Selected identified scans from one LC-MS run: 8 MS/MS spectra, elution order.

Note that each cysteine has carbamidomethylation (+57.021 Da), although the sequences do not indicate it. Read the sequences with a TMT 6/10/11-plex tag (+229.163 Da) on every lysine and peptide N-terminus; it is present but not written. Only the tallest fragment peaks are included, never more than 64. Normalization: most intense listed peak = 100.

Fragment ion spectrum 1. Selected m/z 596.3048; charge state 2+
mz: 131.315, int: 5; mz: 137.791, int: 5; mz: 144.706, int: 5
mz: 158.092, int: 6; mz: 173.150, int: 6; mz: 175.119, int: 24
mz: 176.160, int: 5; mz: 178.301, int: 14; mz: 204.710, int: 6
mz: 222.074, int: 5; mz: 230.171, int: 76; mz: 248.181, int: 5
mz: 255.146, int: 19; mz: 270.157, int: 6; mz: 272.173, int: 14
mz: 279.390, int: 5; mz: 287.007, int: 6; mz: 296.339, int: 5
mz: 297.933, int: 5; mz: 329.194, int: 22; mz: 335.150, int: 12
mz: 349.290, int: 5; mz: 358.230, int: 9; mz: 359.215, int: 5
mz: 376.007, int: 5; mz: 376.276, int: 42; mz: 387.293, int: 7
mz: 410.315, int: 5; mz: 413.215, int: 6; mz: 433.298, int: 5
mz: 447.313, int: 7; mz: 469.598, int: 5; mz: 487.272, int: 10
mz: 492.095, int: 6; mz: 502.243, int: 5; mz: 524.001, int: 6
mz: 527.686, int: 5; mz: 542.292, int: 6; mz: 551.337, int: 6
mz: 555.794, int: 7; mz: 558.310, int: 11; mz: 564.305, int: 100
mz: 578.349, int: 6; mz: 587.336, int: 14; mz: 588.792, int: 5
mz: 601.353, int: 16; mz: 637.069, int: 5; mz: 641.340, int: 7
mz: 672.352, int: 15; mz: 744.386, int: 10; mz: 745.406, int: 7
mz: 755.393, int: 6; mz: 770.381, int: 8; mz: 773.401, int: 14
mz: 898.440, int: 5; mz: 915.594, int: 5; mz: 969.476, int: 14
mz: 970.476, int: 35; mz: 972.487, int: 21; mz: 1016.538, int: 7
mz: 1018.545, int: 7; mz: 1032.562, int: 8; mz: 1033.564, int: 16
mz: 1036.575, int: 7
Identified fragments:
ion	m/z
y1-NH3	158.092
y1	175.119
whole tag	230.171
y2-NH3	255.146
y2	272.173
b1	358.230
b2	487.272
y4-H2O	502.243
b3	558.310
p-CH4SO²⁺	564.305
y6-CH4SO	641.340
b4	672.352
a5	745.406
b5-H2O	755.393
y7-CH4SO	770.381
b5	773.401
Sequences that fit: {"QEANTM(ox)PR": "99%"}
Modifications: oxidation on M6; Molecular formula: C45[13C]4H83N14[15N]O17S; Matched intensity: 44%; Protein's organism: Mus musculus; Order not fixed by the main ion series: none

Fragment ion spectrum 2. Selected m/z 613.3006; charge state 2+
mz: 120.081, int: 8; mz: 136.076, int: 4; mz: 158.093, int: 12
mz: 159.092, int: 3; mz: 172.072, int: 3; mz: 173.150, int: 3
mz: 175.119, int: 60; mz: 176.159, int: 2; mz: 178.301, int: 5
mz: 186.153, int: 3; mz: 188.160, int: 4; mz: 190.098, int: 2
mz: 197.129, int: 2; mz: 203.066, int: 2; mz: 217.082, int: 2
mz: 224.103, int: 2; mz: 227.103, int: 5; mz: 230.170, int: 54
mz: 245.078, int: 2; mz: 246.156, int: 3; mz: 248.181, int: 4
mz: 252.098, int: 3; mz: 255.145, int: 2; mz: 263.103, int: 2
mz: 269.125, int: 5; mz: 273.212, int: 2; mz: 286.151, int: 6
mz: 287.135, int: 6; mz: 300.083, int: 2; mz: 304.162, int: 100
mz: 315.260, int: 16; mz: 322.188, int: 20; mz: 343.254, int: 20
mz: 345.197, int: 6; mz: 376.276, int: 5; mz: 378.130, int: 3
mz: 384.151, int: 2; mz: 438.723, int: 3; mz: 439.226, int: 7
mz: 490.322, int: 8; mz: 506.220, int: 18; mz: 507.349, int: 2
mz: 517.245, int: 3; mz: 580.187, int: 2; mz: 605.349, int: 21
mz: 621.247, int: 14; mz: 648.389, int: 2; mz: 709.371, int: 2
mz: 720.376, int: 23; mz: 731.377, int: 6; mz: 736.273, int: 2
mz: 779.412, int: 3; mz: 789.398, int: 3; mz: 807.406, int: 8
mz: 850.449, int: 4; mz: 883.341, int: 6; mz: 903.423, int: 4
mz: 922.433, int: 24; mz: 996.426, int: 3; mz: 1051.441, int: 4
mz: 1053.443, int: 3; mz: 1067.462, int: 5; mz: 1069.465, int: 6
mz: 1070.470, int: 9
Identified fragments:
ion	m/z
immonium F	120.081
y1-NH3	158.093
y1	175.119
internal DS	203.066
internal DE-CO	217.082
whole tag	230.170
internal DE	245.078
internal FD	263.103
y2-H2O	286.151
y2-NH3	287.135
y2	304.162
a1	315.260
b1	343.254
internal FDD	378.130
b2	490.322
y4	506.220
b3	605.349
y5	621.247
b4	720.376
y6	736.273
a5	779.412
b5-H2O	789.398
b5	807.406
y7	883.341
b6	922.433
Sequences that fit: {"LFDDSDER": "99%"}
Modifications: only the fixed ones; Molecular formula: C49[13C]4H81N12[15N]O20; Matched intensity: 73%; Protein's organism: Mus musculus; Order not fixed by the main ion series: none

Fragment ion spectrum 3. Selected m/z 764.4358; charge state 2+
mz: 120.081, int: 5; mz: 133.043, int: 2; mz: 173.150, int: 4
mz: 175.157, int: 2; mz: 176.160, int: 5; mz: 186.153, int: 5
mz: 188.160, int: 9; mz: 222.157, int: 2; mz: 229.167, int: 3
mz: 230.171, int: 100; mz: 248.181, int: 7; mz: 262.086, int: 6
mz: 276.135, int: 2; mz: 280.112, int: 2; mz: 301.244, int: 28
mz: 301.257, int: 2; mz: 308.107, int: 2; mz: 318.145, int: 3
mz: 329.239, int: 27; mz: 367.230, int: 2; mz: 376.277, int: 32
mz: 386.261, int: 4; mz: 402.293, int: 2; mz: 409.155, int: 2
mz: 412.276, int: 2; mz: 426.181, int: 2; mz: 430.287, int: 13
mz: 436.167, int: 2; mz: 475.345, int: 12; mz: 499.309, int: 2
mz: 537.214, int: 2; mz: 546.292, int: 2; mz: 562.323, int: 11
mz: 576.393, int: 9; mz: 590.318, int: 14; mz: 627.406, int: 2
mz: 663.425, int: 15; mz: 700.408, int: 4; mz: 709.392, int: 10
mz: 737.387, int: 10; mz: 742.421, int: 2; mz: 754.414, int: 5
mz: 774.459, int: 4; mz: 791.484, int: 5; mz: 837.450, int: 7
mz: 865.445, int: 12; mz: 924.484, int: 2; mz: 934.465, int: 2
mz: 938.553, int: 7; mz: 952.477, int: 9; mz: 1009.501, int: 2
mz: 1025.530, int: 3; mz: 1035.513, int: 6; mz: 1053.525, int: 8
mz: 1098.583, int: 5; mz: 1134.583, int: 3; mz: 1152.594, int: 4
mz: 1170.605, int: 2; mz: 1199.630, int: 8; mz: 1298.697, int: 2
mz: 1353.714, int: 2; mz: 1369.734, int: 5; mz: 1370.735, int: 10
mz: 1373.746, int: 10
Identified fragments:
ion	m/z
immonium F	120.081
immonium C(cam)	133.043
whole tag	230.171
internal TC	262.086
internal FQ	276.135
internal CF-CO	280.112
a1	301.244
internal CF	308.107
b1	329.239
y1	376.277
a2	402.293
internal TCF	409.155
b2-H2O	412.276
b2	430.287
internal CFQ	436.167
y2	475.345
internal TCFQ	537.214
a3	562.323
y3	576.393
b3	590.318
y4	663.425
a4	709.392
b4	737.387
y5-NH3	774.459
y5	791.484
a5	837.450
b5	865.445
a6	924.484
b6-H2O	934.465
y6	938.553
b6	952.477
a7	1025.530
b7-H2O	1035.513
b7	1053.525
y7	1098.583
b8-H2O	1134.583
b8	1152.594
y8	1199.630
Sequences that fit: {"VTCFQSTVK": "99%"}
Modifications: only the fixed ones; Molecular formula: C62[13C]8H116N14[15N]2O19S; Matched intensity: 80%; Protein's organism: Mus musculus; Order not fixed by the main ion series: none

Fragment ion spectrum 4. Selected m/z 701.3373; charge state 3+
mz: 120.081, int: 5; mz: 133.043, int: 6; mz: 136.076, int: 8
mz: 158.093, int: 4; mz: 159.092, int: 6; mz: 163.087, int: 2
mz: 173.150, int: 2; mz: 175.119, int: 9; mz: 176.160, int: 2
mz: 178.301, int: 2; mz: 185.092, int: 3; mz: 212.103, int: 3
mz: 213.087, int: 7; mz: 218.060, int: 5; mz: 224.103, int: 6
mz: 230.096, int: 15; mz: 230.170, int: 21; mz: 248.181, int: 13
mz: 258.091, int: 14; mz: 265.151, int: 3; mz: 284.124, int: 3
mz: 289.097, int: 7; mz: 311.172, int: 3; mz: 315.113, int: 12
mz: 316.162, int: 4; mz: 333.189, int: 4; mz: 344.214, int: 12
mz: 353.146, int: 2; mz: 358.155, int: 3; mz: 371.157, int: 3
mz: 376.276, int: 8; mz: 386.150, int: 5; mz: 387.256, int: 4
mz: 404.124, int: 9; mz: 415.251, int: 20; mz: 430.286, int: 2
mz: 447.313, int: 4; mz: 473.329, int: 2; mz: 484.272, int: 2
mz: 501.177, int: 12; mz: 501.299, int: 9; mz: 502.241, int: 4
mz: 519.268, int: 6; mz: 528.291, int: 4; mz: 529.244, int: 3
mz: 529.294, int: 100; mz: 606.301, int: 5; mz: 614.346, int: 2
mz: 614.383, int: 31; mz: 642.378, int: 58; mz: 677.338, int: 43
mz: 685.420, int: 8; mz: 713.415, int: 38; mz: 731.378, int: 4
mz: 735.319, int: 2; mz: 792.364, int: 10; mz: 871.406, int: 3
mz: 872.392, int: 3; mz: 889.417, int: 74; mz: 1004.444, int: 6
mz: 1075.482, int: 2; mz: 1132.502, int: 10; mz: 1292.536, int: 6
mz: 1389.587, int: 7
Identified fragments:
ion	m/z
immonium C(cam)	133.043
y1-NH3	158.093
immonium W	159.092
y1	175.119
internal DP-CO	185.092
internal DP	213.087
internal CG	218.060
internal PC-CO	230.096
whole tag	230.170
internal PC	258.091
internal ADP	284.124
internal CGA	289.097
internal PCG	315.113
y3-NH3	316.162
y3	333.189
b1	344.214
internal PDAS	371.157
internal APCG	386.150
a2	387.256
internal CGAD	404.124
b2	415.251
internal PCGAD	501.177
a3	501.299
y4-NH3	502.241
y4	519.268
y10-H2O²⁺	529.244
b3	529.294
y5	606.301
a4	614.383
b4	642.378
y6	677.338
a5	685.420
b5	713.415
y7	792.364
y8-H2O	871.406
y8-NH3	872.392
y8	889.417
y9	1004.444
y10	1075.482
y11	1132.502
y12	1292.536
y13	1389.587
Sequences that fit: {"NANLAPCGADPDASWGTR": "99%"}
Modifications: only the fixed ones; Molecular formula: C85[13C]4H137N26[15N]O30S; Matched intensity: 88%; Protein's organism: Mus musculus; Order not fixed by the main ion series: G16-T17

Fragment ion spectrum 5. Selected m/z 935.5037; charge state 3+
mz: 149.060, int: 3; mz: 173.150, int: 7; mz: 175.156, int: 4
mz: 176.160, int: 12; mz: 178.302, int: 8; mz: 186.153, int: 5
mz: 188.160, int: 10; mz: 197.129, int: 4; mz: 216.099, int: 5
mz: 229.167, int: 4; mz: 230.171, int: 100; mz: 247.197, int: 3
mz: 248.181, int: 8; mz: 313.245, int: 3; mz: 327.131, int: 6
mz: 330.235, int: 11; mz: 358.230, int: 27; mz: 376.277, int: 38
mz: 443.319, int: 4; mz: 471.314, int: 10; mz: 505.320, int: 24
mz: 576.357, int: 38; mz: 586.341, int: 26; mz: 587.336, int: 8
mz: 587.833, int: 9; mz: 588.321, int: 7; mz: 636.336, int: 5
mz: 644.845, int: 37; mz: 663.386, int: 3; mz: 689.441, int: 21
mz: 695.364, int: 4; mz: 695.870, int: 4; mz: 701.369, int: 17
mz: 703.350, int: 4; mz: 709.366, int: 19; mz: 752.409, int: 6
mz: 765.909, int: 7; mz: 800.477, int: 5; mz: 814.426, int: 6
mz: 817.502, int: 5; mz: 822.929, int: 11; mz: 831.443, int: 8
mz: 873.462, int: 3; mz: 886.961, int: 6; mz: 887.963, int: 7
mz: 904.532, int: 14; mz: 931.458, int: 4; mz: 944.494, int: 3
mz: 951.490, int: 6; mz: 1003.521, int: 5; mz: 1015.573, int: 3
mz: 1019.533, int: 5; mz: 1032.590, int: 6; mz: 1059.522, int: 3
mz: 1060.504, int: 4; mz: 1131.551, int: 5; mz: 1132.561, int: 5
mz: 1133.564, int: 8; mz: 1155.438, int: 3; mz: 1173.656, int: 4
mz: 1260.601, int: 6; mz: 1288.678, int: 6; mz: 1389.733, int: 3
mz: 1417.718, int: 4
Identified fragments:
ion	m/z
internal QS	216.099
whole tag	230.171
a1	330.235
b1	358.230
y1	376.277
a2	443.319
b2	471.314
y2	505.320
y3	576.357
b3	586.341
b6²⁺	587.336
b6²⁺ isotope	587.833
internal DDK	588.321
b7-NH3²⁺	636.336
b7²⁺	644.845
y4	689.441
b4	701.369
internal DDKD	703.350
b8²⁺	709.366
b9²⁺	765.909
y5-NH3	800.477
y5	817.502
b10²⁺	822.929
b11²⁺	886.961
y6	904.532
y7-NH3	1015.573
y7	1032.590
b6	1173.656
b7	1288.678
a8	1389.733
b8	1417.718
Sequences that fit: {"QLDDKDDEINQQSQLAEK": "99%"}
Modifications: only the fixed ones; Molecular formula: C110[13C]12H201N28[15N]3O43; Matched intensity: 74%; Order not fixed by the main ion series: K5-D6

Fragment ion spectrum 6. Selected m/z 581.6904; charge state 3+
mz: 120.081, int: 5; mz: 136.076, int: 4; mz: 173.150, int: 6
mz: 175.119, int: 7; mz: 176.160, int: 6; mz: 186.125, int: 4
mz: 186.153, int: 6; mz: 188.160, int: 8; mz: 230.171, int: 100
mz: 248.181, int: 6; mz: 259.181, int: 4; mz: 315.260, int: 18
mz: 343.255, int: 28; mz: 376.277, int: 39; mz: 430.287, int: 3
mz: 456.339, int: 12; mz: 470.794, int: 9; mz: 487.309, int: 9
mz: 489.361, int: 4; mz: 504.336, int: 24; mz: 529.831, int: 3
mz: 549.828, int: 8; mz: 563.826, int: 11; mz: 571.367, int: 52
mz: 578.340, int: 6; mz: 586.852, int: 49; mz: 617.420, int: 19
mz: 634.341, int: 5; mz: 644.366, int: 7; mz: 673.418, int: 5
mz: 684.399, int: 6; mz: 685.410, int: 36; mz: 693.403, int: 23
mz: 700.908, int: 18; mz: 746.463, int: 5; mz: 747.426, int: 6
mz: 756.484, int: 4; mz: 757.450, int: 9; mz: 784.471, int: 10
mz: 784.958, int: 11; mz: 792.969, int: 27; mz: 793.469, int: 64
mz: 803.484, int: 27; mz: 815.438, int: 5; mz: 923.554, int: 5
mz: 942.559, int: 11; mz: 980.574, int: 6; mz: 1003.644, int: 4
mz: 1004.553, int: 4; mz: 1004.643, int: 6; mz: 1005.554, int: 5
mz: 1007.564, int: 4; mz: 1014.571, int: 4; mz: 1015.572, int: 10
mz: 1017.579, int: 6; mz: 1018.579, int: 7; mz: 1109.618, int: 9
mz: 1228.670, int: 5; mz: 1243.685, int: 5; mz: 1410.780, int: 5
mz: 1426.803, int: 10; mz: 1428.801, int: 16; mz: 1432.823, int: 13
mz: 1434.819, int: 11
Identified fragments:
ion	m/z
whole tag	230.171
a1	315.260
b1	343.255
y1	376.277
b2	456.339
b6²⁺	470.794
y2-NH3	487.309
y2	504.336
y7²⁺	529.831
b8²⁺	563.826
b3	571.367
y8-NH3²⁺	578.340
y8²⁺	586.852
y3	617.420
y9²⁺	644.366
b10²⁺	684.399
b4	685.410
y10²⁺	700.908
y4	746.463
a5	756.484
b5	784.471
y5	803.484
b6-NH3	923.554
y6-NH3	942.559
b7-NH3	980.574
b8-NH3	1109.618
Sequences that fit: {"IIDNVRGELQK": "99%"}
Modifications: only the fixed ones; Molecular formula: C71[13C]8H137N19[15N]2O22; Matched intensity: 61%; Protein's organism: Mus musculus; Order not fixed by the main ion series: none

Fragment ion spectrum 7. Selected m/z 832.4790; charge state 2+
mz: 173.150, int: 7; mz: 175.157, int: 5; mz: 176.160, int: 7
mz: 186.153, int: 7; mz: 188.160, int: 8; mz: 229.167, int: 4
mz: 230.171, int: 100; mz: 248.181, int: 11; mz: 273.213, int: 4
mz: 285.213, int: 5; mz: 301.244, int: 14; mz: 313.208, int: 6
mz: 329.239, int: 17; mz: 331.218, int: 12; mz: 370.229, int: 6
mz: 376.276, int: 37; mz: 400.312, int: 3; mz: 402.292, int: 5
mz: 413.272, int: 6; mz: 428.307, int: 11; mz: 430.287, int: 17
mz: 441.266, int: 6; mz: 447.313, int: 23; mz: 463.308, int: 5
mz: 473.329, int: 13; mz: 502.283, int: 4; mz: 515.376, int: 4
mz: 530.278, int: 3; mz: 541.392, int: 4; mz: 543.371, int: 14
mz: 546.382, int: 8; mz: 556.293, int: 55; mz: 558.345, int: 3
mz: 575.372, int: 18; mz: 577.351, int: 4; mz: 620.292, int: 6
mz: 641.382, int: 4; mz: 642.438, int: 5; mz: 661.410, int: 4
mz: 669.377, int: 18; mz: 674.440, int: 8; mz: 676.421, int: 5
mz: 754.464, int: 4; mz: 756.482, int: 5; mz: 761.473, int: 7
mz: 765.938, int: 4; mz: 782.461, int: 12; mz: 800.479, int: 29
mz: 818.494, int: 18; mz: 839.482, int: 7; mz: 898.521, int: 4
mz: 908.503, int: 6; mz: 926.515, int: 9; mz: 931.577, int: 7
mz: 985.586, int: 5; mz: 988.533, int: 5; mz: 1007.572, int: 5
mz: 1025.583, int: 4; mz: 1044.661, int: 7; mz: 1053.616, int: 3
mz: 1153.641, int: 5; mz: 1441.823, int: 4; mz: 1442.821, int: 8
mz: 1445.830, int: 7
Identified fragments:
ion	m/z
whole tag	230.171
b2-CH4SO	370.229
y1	376.276
y2-NH3	430.287
b3-CH4SO	441.266
y2	447.313
b4-CH4SO	556.293
y3-NH3	558.345
y3	575.372
b4	620.292
b5-CH4SO	669.377
y4	674.440
y5	761.473
b6-CH4SO	782.461
y6-H2O	800.479
y6	818.494
b7-CH4SO	839.482
b8-CH4SO	926.515
y7	931.577
b9-CH4SO	1025.583
y8	1044.661
b10-CH4SO	1153.641
Sequences that fit: {"M(ox)GADLLGSVQAK": "99%"}
Modifications: oxidation on M1; Molecular formula: C66[13C]8H128N16[15N]2O22S; Matched intensity: 60%; Order not fixed by the main ion series: M1-D4

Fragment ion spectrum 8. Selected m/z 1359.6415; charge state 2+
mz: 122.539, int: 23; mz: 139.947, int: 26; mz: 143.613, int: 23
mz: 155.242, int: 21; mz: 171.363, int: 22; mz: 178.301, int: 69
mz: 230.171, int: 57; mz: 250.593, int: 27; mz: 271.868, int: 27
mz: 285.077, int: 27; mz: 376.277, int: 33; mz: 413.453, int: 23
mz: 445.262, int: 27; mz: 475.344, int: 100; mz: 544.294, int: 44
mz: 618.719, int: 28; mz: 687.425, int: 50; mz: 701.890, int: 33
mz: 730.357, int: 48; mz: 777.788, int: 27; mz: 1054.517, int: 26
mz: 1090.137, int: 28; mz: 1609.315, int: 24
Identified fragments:
ion	m/z
whole tag	230.171
y1	376.277
a2	445.262
y2	475.344
b3	544.294
y4	687.425
b5	730.357
Sequences that fit: {"DQAGEYECSAENDVSFPDVK": "90%"}
Modifications: only the fixed ones; Molecular formula: C110[13C]8H178N26[15N]2O43S; Matched intensity: 44%; Protein's organism: Mus musculus; Order not fixed by the main ion series: D1-A3, G4-E5, Y6-F16, P17-D18

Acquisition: This one is from Mus musculus. The sample: material: spinal cord, Triton X-100 insoluble fraction; extract: 0.5% Triton X-100 insoluble fraction. Digestion was done with trypsin. Run on Orbitrap Fusion Lumos.